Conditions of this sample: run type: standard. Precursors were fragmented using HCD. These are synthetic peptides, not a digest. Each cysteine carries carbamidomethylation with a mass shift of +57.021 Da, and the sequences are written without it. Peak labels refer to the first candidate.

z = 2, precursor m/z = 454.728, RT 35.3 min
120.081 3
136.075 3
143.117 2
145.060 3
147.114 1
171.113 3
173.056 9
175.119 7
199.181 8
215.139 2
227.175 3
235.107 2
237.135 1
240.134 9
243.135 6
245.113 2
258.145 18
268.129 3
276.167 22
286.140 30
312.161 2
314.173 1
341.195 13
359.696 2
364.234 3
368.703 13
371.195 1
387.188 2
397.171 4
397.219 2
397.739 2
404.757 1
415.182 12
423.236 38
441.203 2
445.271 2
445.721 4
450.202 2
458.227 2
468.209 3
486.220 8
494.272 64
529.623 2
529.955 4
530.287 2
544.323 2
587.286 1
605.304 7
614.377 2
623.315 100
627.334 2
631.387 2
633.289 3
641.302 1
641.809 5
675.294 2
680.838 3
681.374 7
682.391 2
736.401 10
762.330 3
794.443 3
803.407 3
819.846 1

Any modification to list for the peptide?
No reportable modification.

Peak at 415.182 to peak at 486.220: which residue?
A gap of 71.038 fits alanine (A), residue mass 71.037.

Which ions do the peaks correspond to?
623.315: y5 | 494.272: y4 | 423.236: y3 | 286.140: b3 | 276.167: y2 | 258.145: a3 | 368.703: y6++ | 415.182: b4 | 736.401: y6 | 173.056: b2 | 486.220: b5 | 175.119: y1 | 605.304: y5-H2O | 243.135: int LE | 445.721: precursor-H2O++ | 397.171: b4-H2O | 120.081: immonium F | 633.289: b6 | 268.129: b3-H2O | 468.209: b5-H2O | 171.113: int GL | 145.060: a2 | 387.188: a4 | 143.117: int GL-CO | 359.696: y6-H2O++ | 215.139: int LE-CO | 312.161: y5++ | 458.227: a5 | 314.173: int LEA | 371.195: int GLEA

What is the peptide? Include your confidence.
1) DGLEAFTR [99%]

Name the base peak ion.
The ion observed at m/z 623.315 is y5. It represents the last 5 residues (EAFTR), charge 1+.